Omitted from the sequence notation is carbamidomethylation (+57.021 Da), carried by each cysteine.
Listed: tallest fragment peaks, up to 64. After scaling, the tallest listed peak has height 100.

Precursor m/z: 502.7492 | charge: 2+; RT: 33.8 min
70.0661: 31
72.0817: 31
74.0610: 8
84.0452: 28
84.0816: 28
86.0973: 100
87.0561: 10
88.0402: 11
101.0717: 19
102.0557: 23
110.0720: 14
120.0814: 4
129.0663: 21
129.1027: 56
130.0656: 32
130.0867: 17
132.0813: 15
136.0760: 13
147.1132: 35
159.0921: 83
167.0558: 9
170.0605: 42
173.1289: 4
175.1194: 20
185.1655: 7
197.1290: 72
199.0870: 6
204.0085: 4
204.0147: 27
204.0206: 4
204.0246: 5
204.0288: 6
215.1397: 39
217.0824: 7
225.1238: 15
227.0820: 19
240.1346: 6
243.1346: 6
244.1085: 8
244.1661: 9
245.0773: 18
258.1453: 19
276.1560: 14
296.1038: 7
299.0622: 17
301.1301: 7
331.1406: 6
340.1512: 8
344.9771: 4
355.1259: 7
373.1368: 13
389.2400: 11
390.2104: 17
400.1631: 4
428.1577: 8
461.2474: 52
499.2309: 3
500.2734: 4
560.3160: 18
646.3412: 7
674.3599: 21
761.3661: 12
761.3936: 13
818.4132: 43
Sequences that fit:
* WGSNVATNR, 0.99
PTMs: none
Monoisotopic mass: 1003.4835 Da
Explained intensity: 28%
Cleavages seen: 7 of 8
Peak assignments: {"175.1194": "y1", "390.2104": "y3", "461.2474": "y4", "560.3160": "y5", "674.3599": "y6", "761.3936": "y7", "818.4132": "y8", "244.1085": "b2", "331.1406": "b3", "428.1577": "b4-NH3", "72.0817": "imm(V)", "74.0610": "imm(T)", "87.0561": "imm(N)", "159.0921": "imm(W)"}

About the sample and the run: The protease used was trypsin. Instrument | Q Exactive.